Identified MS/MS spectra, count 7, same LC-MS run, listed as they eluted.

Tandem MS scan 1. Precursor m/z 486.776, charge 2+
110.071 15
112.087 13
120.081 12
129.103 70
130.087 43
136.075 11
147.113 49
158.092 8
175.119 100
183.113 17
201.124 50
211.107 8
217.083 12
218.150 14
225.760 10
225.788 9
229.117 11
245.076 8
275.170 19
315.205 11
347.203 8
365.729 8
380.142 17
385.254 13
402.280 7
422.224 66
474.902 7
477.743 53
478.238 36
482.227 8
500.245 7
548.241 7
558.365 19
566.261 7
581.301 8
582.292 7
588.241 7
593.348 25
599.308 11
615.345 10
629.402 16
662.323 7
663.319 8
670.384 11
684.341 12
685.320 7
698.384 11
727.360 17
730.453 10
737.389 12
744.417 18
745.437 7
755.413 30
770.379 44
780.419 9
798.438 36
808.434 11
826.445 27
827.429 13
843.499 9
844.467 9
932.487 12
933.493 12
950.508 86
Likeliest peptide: EVDRVVGAK, 99%
Elemental formula: C41H73N13O14; Precursor neutral mass: 971.537 Da
Annotation:
110.071 15 unassigned
112.087 13 R-NH3 immonium
120.081 12 unassigned
129.103 70 y1-H2O
130.087 43 y1-NH3
136.075 11 unassigned
147.113 49 y1
158.092 8 unassigned
175.119 100 unassigned
183.113 17 unassigned
201.124 50 a2
211.107 8 b2-H2O
217.083 12 unassigned
218.150 14 y2
225.760 10 unassigned
225.788 9 unassigned
229.117 11 b2
245.076 8 unassigned
275.170 19 y3
315.205 11 y6 2+
347.203 8 unassigned
365.729 8 unassigned
380.142 17 unassigned
385.254 13 unassigned
402.280 7 unassigned
422.224 66 unassigned
474.902 7 unassigned
477.743 53 unassigned
478.238 36 unassigned
482.227 8 b4-H2O
500.245 7 b4
548.241 7 unassigned
558.365 19 unassigned
566.261 7 unassigned
581.301 8 b5-H2O
582.292 7 b5-NH3
588.241 7 unassigned
593.348 25 unassigned
599.308 11 b5
615.345 10 unassigned
629.402 16 y6
662.323 7 unassigned
663.319 8 unassigned
670.384 11 a6
684.341 12 unassigned
685.320 7 unassigned
698.384 11 b6
727.360 17 unassigned
730.453 10 unassigned
737.389 12 b7-H2O
744.417 18 unassigned
745.437 7 unassigned
755.413 30 b7
770.379 44 unassigned
780.419 9 unassigned
798.438 36 unassigned
808.434 11 b8-H2O
826.445 27 b8
827.429 13 unassigned
843.499 9 y8
844.467 9 unassigned
932.487 12 unassigned
933.493 12 unassigned
950.508 86 unassigned

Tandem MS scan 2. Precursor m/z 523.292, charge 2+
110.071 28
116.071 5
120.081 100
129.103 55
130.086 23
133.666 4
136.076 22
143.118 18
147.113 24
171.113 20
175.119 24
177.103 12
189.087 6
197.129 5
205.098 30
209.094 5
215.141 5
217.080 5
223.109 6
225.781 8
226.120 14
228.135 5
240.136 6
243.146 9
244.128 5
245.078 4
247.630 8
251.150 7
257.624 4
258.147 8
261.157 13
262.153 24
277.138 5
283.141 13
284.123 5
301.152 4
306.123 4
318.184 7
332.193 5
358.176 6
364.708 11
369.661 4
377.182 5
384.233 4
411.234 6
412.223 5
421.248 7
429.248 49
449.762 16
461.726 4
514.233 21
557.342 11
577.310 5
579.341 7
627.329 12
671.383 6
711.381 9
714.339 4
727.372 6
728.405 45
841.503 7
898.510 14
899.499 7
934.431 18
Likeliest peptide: FGLGNKPANK, 99%
Elemental formula: C47H76N14O13; Precursor neutral mass: 1044.569 Da
Annotation:
110.071 28 unassigned
116.071 5 unassigned
120.081 100 F immonium
129.103 55 y1-H2O
130.086 23 y1-NH3
133.666 4 unassigned
136.076 22 unassigned
143.118 18 int(GL-CO)
147.113 24 y1
171.113 20 int(GL)
175.119 24 unassigned
177.103 12 a2
189.087 6 unassigned
197.129 5 unassigned
205.098 30 b2
209.094 5 unassigned
215.141 5 unassigned
217.080 5 unassigned
223.109 6 unassigned
225.781 8 unassigned
226.120 14 unassigned
228.135 5 int(GLG)
240.136 6 unassigned
243.146 9 y2-H2O
244.128 5 y2-NH3
245.078 4 unassigned
247.630 8 unassigned
251.150 7 unassigned
257.624 4 unassigned
258.147 8 unassigned
261.157 13 y2
262.153 24 unassigned
277.138 5 unassigned
283.141 13 int(PAN)
284.123 5 unassigned
301.152 4 unassigned
306.123 4 unassigned
318.184 7 b3
332.193 5 y3
358.176 6 unassigned
364.708 11 y7 2+
369.661 4 unassigned
377.182 5 unassigned
384.233 4 unassigned
411.234 6 y4-H2O
412.223 5 y4-NH3
421.248 7 y8 2+
429.248 49 y4
449.762 16 y9 2+
461.726 4 unassigned
514.233 21 unassigned
557.342 11 y5
577.310 5 unassigned
579.341 7 unassigned
627.329 12 unassigned
671.383 6 y6
711.381 9 y7-NH3
714.339 4 unassigned
727.372 6 unassigned
728.405 45 y7
841.503 7 y8
898.510 14 y9
899.499 7 unassigned
934.431 18 unassigned

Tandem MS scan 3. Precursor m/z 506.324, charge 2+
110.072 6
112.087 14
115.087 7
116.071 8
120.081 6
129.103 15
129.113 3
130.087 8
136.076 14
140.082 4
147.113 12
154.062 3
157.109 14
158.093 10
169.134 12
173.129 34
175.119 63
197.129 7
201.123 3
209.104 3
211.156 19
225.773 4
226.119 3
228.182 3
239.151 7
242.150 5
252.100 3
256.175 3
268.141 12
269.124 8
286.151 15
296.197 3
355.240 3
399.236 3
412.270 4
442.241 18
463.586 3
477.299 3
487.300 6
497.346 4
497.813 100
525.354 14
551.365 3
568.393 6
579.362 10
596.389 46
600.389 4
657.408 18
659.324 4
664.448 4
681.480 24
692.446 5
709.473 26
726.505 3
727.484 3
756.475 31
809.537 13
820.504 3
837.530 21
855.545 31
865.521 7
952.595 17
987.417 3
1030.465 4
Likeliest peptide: RVVGLAIQR, 99%
Elemental formula: C44H82N16O11; Precursor neutral mass: 1010.633 Da
Annotation:
110.072 6 unassigned
112.087 14 R-NH3 immonium
115.087 7 unassigned
116.071 8 unassigned
120.081 6 unassigned
129.103 15 unassigned
129.113 3 a1
130.087 8 unassigned
136.076 14 unassigned
140.082 4 unassigned
147.113 12 unassigned
154.062 3 unassigned
157.109 14 y1-H2O
158.093 10 y1-NH3
169.134 12 unassigned
173.129 34 unassigned
175.119 63 y1
197.129 7 unassigned
201.123 3 unassigned
209.104 3 unassigned
211.156 19 unassigned
225.773 4 unassigned
226.119 3 unassigned
228.182 3 a2
239.151 7 b2-NH3
242.150 5 int(IQ)
252.100 3 unassigned
256.175 3 b2
268.141 12 unassigned
269.124 8 unassigned
286.151 15 y2-NH3
296.197 3 unassigned
355.240 3 b3
399.236 3 y3-NH3
412.270 4 b4
442.241 18 unassigned
463.586 3 unassigned
477.299 3 unassigned
487.300 6 y4
497.346 4 unassigned
497.813 100 p-NH3 2+
525.354 14 b5
551.365 3 unassigned
568.393 6 a6
579.362 10 b6-NH3
596.389 46 b6
600.389 4 y5
657.408 18 y6
659.324 4 unassigned
664.448 4 unassigned
681.480 24 a7
692.446 5 b7-NH3
709.473 26 b7
726.505 3 unassigned
727.484 3 unassigned
756.475 31 y7
809.537 13 a8
820.504 3 b8-NH3
837.530 21 b8
855.545 31 y8
865.521 7 unassigned
952.595 17 unassigned
987.417 3 unassigned
1030.465 4 unassigned

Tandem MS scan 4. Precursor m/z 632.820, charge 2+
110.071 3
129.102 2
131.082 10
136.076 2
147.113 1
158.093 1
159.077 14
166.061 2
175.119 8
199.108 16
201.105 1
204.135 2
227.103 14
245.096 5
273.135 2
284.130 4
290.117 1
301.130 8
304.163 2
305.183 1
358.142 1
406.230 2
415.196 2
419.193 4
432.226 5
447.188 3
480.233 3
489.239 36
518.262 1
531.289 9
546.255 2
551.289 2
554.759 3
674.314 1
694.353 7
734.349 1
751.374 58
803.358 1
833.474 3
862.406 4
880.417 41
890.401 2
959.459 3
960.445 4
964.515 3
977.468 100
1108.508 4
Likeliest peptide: YHMGLTGVTTGK, 90%
Elemental formula: C55H89N15O17S; Precursor neutral mass: 1263.625 Da
Annotation:
110.071 3 H immonium
129.102 2 y1-H2O
131.082 10 unassigned
136.076 2 Y immonium
147.113 1 y1
158.093 1 unassigned
159.077 14 unassigned
166.061 2 unassigned
175.119 8 unassigned
199.108 16 unassigned
201.105 1 unassigned
204.135 2 y2
227.103 14 unassigned
245.096 5 unassigned
273.135 2 a2
284.130 4 unassigned
290.117 1 unassigned
301.130 8 b2
304.163 2 unassigned
305.183 1 y3
358.142 1 unassigned
406.230 2 y4
415.196 2 unassigned
419.193 4 unassigned
432.226 5 unassigned
447.188 3 unassigned
480.233 3 unassigned
489.239 36 unassigned
518.262 1 unassigned
531.289 9 unassigned
546.255 2 unassigned
551.289 2 y11 2+
554.759 3 unassigned
674.314 1 unassigned
694.353 7 unassigned
734.349 1 unassigned
751.374 58 unassigned
803.358 1 unassigned
833.474 3 y9
862.406 4 unassigned
880.417 41 unassigned
890.401 2 unassigned
959.459 3 unassigned
960.445 4 unassigned
964.515 3 y10
977.468 100 unassigned
1108.508 4 unassigned
Further peaks fit a co-eluting peptide: SAMPEGYVQER [z=2] - b2 159.077, y1 175.119, b3 290.117, y2 304.163, y4 531.289, y5 694.353, y6 751.374, y7 880.417, y8 977.468, y9 1108.508

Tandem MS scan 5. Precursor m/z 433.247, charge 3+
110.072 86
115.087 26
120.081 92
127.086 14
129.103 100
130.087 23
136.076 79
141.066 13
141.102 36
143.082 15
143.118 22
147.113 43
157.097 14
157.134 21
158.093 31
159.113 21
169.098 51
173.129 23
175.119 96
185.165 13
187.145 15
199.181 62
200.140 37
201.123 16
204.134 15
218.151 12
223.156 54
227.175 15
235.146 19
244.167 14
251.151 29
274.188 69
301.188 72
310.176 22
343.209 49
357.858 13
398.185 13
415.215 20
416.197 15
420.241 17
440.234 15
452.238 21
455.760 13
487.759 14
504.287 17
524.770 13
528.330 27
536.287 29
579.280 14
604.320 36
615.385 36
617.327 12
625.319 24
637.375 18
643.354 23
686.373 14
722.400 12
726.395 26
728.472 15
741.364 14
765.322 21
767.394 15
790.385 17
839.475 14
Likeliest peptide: ILPALM[+15.9949]DGKPAR, 99%
Elemental formula: C57H100N16O16S; Precursor neutral mass: 1296.719 Da
Annotation:
110.072 86 unassigned
115.087 26 unassigned
120.081 92 unassigned
127.086 14 unassigned
129.103 100 unassigned
130.087 23 unassigned
136.076 79 unassigned
141.066 13 unassigned
141.102 36 unassigned
143.082 15 unassigned
143.118 22 unassigned
147.113 43 unassigned
157.097 14 unassigned
157.134 21 unassigned
158.093 31 y1-NH3
159.113 21 unassigned
169.098 51 unassigned
173.129 23 unassigned
175.119 96 y1
185.165 13 unassigned
187.145 15 unassigned
199.181 62 a2
200.140 37 unassigned
201.123 16 unassigned
204.134 15 unassigned
218.151 12 unassigned
223.156 54 unassigned
227.175 15 b2
235.146 19 unassigned
244.167 14 unassigned
251.151 29 unassigned
274.188 69 unassigned
301.188 72 unassigned
310.176 22 unassigned
343.209 49 y3
357.858 13 y10 3+
398.185 13 unassigned
415.215 20 unassigned
416.197 15 unassigned
420.241 17 y8-CH4SO 2+
440.234 15 unassigned
452.238 21 y8 2+
455.760 13 y9-CH4SO 2+
487.759 14 y9 2+
504.287 17 y10-CH4SO 2+
524.770 13 unassigned
528.330 27 y5
536.287 29 y10 2+
579.280 14 unassigned
604.320 36 unassigned
615.385 36 unassigned
617.327 12 unassigned
625.319 24 unassigned
637.375 18 b6-H2O
643.354 23 y6
686.373 14 unassigned
722.400 12 unassigned
726.395 26 y7-CH4SO
728.472 15 unassigned
741.364 14 unassigned
765.322 21 unassigned
767.394 15 unassigned
790.385 17 y7
839.475 14 y8-CH4SO

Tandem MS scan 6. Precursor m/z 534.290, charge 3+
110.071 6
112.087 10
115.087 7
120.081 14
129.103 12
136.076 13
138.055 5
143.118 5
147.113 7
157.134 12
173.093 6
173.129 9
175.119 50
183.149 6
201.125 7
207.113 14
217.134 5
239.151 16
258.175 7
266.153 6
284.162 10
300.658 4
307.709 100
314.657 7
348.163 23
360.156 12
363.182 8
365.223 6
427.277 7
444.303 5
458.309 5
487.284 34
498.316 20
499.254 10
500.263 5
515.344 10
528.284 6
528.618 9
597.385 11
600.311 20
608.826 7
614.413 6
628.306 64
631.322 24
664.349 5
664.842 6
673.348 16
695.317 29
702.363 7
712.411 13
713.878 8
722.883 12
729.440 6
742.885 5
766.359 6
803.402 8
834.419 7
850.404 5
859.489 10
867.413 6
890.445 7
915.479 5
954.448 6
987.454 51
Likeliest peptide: MTGNGVNVVDVAIRR, 90%
Elemental formula: C66H117N23O21S; Precursor neutral mass: 1599.848 Da
Annotation:
110.071 6 unassigned
112.087 10 R-NH3 immonium
115.087 7 unassigned
120.081 14 unassigned
129.103 12 unassigned
136.076 13 unassigned
138.055 5 unassigned
143.118 5 unassigned
147.113 7 unassigned
157.134 12 unassigned
173.093 6 unassigned
173.129 9 unassigned
175.119 50 y1
183.149 6 unassigned
201.125 7 unassigned
207.113 14 unassigned
217.134 5 unassigned
239.151 16 unassigned
258.175 7 y4 2+
266.153 6 unassigned
284.162 10 unassigned
300.658 4 unassigned
307.709 100 y5 2+
314.657 7 unassigned
348.163 23 unassigned
360.156 12 unassigned
363.182 8 unassigned
365.223 6 y6 2+
427.277 7 y3-NH3
444.303 5 y3
458.309 5 unassigned
487.284 34 unassigned
498.316 20 y4-NH3
499.254 10 unassigned
500.263 5 unassigned
515.344 10 y4
528.284 6 p-H2O 3+
528.618 9 p-NH3 3+
597.385 11 y5-NH3
600.311 20 unassigned
608.826 7 unassigned
614.413 6 y5
628.306 64 unassigned
631.322 24 unassigned
664.349 5 unassigned
664.842 6 unassigned
673.348 16 unassigned
695.317 29 unassigned
702.363 7 unassigned
712.411 13 y6-NH3
713.878 8 b14 2+
722.883 12 unassigned
729.440 6 y6
742.885 5 unassigned
766.359 6 unassigned
803.402 8 unassigned
834.419 7 unassigned
850.404 5 unassigned
859.489 10 unassigned
867.413 6 unassigned
890.445 7 unassigned
915.479 5 unassigned
954.448 6 unassigned
987.454 51 b10

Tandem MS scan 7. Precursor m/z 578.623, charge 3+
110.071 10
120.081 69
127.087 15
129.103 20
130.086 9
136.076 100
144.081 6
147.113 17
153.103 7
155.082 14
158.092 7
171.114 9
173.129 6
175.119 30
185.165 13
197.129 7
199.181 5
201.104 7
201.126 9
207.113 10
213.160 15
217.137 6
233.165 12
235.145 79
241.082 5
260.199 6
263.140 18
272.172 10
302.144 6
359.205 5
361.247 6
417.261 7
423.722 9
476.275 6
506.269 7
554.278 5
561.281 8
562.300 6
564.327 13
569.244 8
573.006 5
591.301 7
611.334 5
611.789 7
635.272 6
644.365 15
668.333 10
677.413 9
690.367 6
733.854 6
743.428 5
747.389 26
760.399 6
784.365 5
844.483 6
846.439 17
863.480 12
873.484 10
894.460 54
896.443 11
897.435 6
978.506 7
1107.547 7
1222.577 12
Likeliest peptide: IGPMLDEDGELFNKR, 99%
Elemental formula: C75H120N20O25S; Precursor neutral mass: 1732.847 Da
Annotation:
110.071 10 unassigned
120.081 69 F immonium
127.087 15 unassigned
129.103 20 unassigned
130.086 9 unassigned
136.076 100 unassigned
144.081 6 unassigned
147.113 17 unassigned
153.103 7 b2-H2O
155.082 14 unassigned
158.092 7 y1-NH3
171.114 9 b2
173.129 6 unassigned
175.119 30 y1
185.165 13 unassigned
197.129 7 unassigned
199.181 5 unassigned
201.104 7 unassigned
201.126 9 unassigned
207.113 10 unassigned
213.160 15 unassigned
217.137 6 unassigned
233.165 12 unassigned
235.145 79 unassigned
241.082 5 unassigned
260.199 6 unassigned
263.140 18 unassigned
272.172 10 unassigned
302.144 6 unassigned
359.205 5 unassigned
361.247 6 unassigned
417.261 7 y3
423.722 9 unassigned
476.275 6 unassigned
506.269 7 unassigned
554.278 5 y9 2+
561.281 8 unassigned
562.300 6 unassigned
564.327 13 y4
569.244 8 unassigned
573.006 5 unassigned
591.301 7 unassigned
611.334 5 unassigned
611.789 7 y10 2+
635.272 6 unassigned
644.365 15 unassigned
668.333 10 y11 2+
677.413 9 y5
690.367 6 unassigned
733.854 6 y12 2+
743.428 5 unassigned
747.389 26 unassigned
760.399 6 unassigned
784.365 5 unassigned
844.483 6 unassigned
846.439 17 unassigned
863.480 12 y7
873.484 10 unassigned
894.460 54 unassigned
896.443 11 unassigned
897.435 6 unassigned
978.506 7 y8
1107.547 7 y9
1222.577 12 y10
Further peaks fit a co-eluting peptide: YVFGVDDTLK [z=2] - y1 147.113, y2 260.199, b2 263.140, y3 361.247, y4 476.275, y5 591.301, y6 690.367, y7 747.389, y8 894.460

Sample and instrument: Digestion was done with trypsin. Fragmentation | HCD.